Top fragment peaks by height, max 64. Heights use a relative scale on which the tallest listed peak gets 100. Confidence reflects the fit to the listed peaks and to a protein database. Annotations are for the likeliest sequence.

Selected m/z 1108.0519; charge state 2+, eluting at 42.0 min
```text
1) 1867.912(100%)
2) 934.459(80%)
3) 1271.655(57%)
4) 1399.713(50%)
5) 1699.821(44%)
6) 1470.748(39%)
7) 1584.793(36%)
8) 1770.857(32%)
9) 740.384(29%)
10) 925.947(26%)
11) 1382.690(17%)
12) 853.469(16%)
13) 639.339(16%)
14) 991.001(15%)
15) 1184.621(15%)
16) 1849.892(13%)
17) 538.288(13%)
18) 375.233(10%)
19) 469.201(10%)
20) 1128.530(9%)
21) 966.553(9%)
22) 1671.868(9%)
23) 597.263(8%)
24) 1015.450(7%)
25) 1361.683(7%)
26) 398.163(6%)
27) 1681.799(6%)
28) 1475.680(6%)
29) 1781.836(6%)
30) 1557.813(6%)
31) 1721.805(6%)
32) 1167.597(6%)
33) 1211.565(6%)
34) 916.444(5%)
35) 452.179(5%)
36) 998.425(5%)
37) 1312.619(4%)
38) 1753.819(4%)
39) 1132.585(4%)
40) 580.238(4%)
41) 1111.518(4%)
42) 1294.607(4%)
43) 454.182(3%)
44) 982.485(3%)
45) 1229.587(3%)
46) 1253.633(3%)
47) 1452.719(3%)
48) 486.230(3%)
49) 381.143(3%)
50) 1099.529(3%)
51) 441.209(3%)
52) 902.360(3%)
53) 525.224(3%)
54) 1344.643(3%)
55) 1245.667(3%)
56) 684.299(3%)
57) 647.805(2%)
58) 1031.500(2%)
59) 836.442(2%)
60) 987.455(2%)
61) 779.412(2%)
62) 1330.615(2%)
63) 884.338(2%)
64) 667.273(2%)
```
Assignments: 1867.912 = y16; 934.459 = y16++; 1271.655 = y10; 1399.713 = y11; 1699.821 = y14; 1470.748 = y12; 1584.793 = y13; 1770.857 = y15; 740.384 = y6; 925.947 = y16-NH3++; 1382.690 = y11-NH3; 853.469 = y7; 639.339 = y5; 991.001 = y17++; 1184.621 = y9; 1849.892 = y16-H2O; 538.288 = y4; 966.553 = y8; 597.263 = int. PADNAQ; 1681.799 = y14-H2O; 1167.597 = y9-NH3; 1753.819 = y15-NH3; 982.485 = y17-NH3++; 1253.633 = y10-H2O; 1099.529 = precursor-NH3++; 836.442 = y7-NH3
Possible identities: {"FSLPADNAQSW[Dioxidation]LLTTYLDK": "high"}
Modifications: dioxidation on W11
Monoisotopic mass: 2214.0845 Da
Precursor mass error: +2.2 ppm
Bond coverage: 14 of 18
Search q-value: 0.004
Neutral mass: 2214.089 Da

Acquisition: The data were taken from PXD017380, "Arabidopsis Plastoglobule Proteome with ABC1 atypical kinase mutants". The sample under study is from Arabidopsis thaliana. Recorded for this sample: strain: Col-0; time: 2.5 weeks growth; medium: soil, 16 hour photoperiod. The digest was prepared with trypsin. Instrument: Q Exactive.